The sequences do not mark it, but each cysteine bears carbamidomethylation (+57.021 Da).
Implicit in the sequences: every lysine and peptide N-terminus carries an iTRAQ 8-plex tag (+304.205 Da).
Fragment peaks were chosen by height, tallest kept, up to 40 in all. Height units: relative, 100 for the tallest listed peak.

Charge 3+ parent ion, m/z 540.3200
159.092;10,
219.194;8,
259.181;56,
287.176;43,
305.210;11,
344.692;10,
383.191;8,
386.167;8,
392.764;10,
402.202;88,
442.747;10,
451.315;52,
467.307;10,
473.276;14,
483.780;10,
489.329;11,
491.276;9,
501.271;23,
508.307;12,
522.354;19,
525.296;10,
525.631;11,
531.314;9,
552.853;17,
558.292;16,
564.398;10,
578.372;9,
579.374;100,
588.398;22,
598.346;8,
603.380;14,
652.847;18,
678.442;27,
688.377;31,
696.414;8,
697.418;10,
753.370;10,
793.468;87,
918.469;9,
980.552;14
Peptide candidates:
1. AIVITEPTAPFR, 0.90
Chemical formula: C68[13C]7H123N18[15N]O20
Mass error: -0.9 ppm
Matched intensity: 11%
Cleavages seen: 4 of 11
From protein: PAS domain-containing protein (PTTT1_LOCUS37797, A0A8J9SAJ1)
Protein's organism: Phaeodactylum tricornutum
Stretches of unproven order: A1-I2, T5-E6, P7-R12
Assignments: 305.210 cleaved tag, 344.692 y6++, 489.329 b2+, 588.398 b3+, 688.377 y6+, 918.469 y8+

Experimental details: The origin of the sample is Phaeodactylum tricornutum. Conditions of this sample: material: cells. Digest: trypsin. Instrument for these spectra: LTQ Orbitrap Velos.